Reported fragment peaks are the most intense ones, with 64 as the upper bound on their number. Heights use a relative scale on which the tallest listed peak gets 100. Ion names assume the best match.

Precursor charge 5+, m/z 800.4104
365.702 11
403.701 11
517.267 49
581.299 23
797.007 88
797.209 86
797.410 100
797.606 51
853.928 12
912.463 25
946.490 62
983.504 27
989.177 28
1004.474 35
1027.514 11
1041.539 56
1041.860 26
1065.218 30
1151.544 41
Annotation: 797.410 precursor-NH3^5 13C2 | 797.007 precursor-NH3^5 | 797.209 precursor-NH3^5 13C | 946.490 y27+++ | 797.606 precursor-NH3^5 13C3 | 517.267 b10++ | 1151.544 y10+ | 1004.474 y9+ | 989.177 y28+++ | 581.299 b11++ | 853.928 y16++ | 403.701 b7++
Proposed peptide: HTKPNPMAGVQGGIVEKEAPLHASNVAIFNGETNKADR (0.60); or none of these (0.40)

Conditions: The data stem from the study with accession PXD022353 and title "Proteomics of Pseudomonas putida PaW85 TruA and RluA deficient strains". Biological source: Pseudomonas putida KT2440. The digesting enzyme was trypsin. The instrument used was LTQ Orbitrap XL.